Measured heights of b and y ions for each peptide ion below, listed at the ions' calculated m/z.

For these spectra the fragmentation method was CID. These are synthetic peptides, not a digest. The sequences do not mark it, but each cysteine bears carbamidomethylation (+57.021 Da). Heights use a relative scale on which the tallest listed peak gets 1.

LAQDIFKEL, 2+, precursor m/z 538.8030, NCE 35
185.128 ... 0.16 b2
261.145 ... 0.17 y2
313.187 ... 0.17 b3
325.200 ... 0.02 y5^2
389.239 ... 0.59 y3
408.734 ... 0.06 b7^2
428.214 ... 0.32 b4
446.742 ... 0.92 y7^2
473.256 ... 1.00 b8^2
482.261 ... 0.09 y8^2
541.298 ... 0.01 b5
649.392 ... 0.27 y5
688.366 ... 0.50 b6
764.419 ... 0.68 y6
816.461 ... 0.47 b7
892.477 ... 0.44 y7
945.504 ... 0.89 b8
963.515 ... 0.13 y8

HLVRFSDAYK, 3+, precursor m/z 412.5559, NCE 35
147.113 ... 0.13 y1
251.150 ... 0.30 b2
253.664 ... 0.05 b4^2
292.140 ... 0.02 y5^2
310.176 ... 0.02 y2
327.198 ... 0.02 b5^2
350.219 ... 0.02 b3
365.674 ... 0.01 y6^2
370.714 ... 0.02 b6^2
381.213 ... 0.42 y3
428.227 ... 1.00 b7^2
443.725 ... 0.02 y7^2
463.746 ... 0.86 b8^2
493.259 ... 0.88 y8^2
496.240 ... 0.04 y4
506.320 ... 0.02 b4
545.277 ... 0.61 b9^2
549.801 ... 0.78 y9^2
583.272 ... 0.02 y5
653.388 ... 0.01 b5
730.341 ... 0.02 y6
740.420 ... 0.01 b6
855.447 ... 0.01 b7
926.484 ... 0.23 b8
985.510 ... 0.01 y8
1089.548 ... 0.01 b9

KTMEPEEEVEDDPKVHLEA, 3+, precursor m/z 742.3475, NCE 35
219.098 ... 0.02 y2
230.150 ... 0.01 b2
235.124 ... 0.02 y4^2
294.147 ... 0.01 b5^2
332.182 ... 0.06 y3
361.190 ... 0.06 b3
397.232 ... 0.39 y7^2
423.189 ... 0.03 b7^2
469.241 ... 0.17 y4
490.233 ... 0.11 b4
512.259 ... 0.16 y9^2
537.245 ... 0.11 b9^2
568.309 ... 0.14 y5
576.780 ... 0.15 y10^2
587.286 ... 0.04 b5
601.766 ... 0.10 b10^2
626.314 ... 0.23 y11^2
696.404 ... 0.18 y6
716.328 ... 0.33 b6
755.357 ... 0.07 y13^2
765.319 ... 0.05 b13^2
793.457 ... 0.33 y7
819.878 ... 0.05 y14^2
829.367 ... 0.06 b14^2
845.371 ... 0.10 b7
868.405 ... 0.67 y15^2
878.901 ... 0.47 b15^2
908.484 ... 0.19 y8
932.926 ... 0.18 y16^2
947.430 ... 1.00 b16^2
974.414 ... 0.22 b8
998.446 ... 0.26 y17^2
1003.972 ... 0.63 b17^2
1023.511 ... 0.12 y9
1048.970 ... 0.41 y18^2
1068.494 ... 0.15 b18^2
1073.482 ... 0.18 b9
1152.553 ... 0.11 y10
1202.525 ... 0.07 b10
1251.622 ... 0.02 y11
1317.552 ... 0.08 b11
1380.664 ... 0.01 y12
1432.578 ... 0.22 b12
1529.631 ... 0.01 b13
1756.795 ... 0.01 b15

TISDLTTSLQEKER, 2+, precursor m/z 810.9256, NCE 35
302.171 ... 0.01 b3
304.162 ... 0.03 y2
417.198 ... 0.09 b4
432.257 ... 0.12 y3
445.241 ... 0.01 y7^2
495.764 ... 0.03 y8^2
530.282 ... 0.03 b5
546.288 ... 0.06 y9^2
561.299 ... 0.11 y4
602.830 ... 0.36 y10^2
631.330 ... 0.03 b6
659.348 ... 0.01 b12^2
660.344 ... 0.18 y11^2
689.358 ... 0.19 y5
703.860 ... 1.00 y12^2
723.870 ... 0.01 b13^2
732.377 ... 0.01 b7
760.402 ... 0.07 y13^2
802.442 ... 0.65 y6
819.409 ... 0.01 b8
889.474 ... 0.32 y7
932.494 ... 0.01 b9
990.521 ... 0.45 y8
1060.552 ... 0.02 b10
1091.569 ... 0.52 y9
1189.595 ... 0.03 b11
1204.653 ... 0.10 y10
1317.690 ... 0.01 b12
1319.680 ... 0.04 y11
1406.712 ... 0.15 y12
1446.732 ... 0.05 b13
1519.796 ... 0.01 y13

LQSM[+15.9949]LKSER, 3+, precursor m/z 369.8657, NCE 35
175.119 ... 0.04 y1
196.100 ... 0.01 y3^2
242.150 ... 0.17 b2
260.148 ... 0.01 y4^2
304.162 ... 0.01 y2
316.690 ... 0.01 y5^2
329.182 ... 0.01 b3
390.208 ... 0.02 y6^2
391.194 ... 0.03 y3
402.718 ... 0.01 b7^2
433.724 ... 1.00 y7^2
467.239 ... 0.01 b8^2
476.217 ... 0.01 b4
497.753 ... 0.50 y8^2
519.289 ... 0.02 y4
589.301 ... 0.01 b5
632.373 ... 0.01 y5
717.396 ... 0.01 b6
779.408 ... 0.01 y6
804.428 ... 0.01 b7